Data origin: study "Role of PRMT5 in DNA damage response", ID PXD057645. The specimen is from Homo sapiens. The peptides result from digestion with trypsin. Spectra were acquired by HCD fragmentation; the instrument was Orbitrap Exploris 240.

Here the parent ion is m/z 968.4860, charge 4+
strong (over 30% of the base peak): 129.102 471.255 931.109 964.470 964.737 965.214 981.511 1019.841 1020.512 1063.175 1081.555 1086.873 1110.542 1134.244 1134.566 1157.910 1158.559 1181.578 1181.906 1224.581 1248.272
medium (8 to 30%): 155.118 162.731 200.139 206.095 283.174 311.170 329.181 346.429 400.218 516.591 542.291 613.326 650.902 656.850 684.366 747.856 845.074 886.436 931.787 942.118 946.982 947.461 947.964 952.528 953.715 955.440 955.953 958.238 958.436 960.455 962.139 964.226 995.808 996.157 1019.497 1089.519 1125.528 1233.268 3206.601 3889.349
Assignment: KAEAAAAAMATPARPGEAEDAAERPLQDEPAAAAGPGKGR, 90%
Elemental formula: C161H264N52O57S
Explained intensity: 51%
Cleavages seen: 14 of 39
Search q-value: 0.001
Taxon: Homo sapiens
Precursor neutral mass: 3869.915 Da
Peak assignments: [(200.139, "b2"), (283.174, "int PGK"), (311.170, "b3-H2O"), (329.181, "b3"), (400.218, "b4"), (471.255, "b5"), (542.291, "b6"), (613.326, "b7"), (684.366, "b8"), (886.436, "b10"), (952.528, "y11"), (955.440, "b20^2+"), (962.139, "y29^3+"), (964.226, "precursor-NH3^4+"), (964.470, "precursor-NH3^4+ 13C"), (981.511, "y20^2+"), (1019.497, "y31^3+"), (1063.175, "y32^3+"), (1081.555, "y12"), (1086.873, "y33^3+"), (1110.542, "y34^3+"), (1134.244, "y35^3+"), (1157.910, "y36^3+"), (1181.578, "y37^3+"), (1181.906, "y37^3+ 13C"), (1224.581, "y38^3+"), (1248.272, "y39^3+")]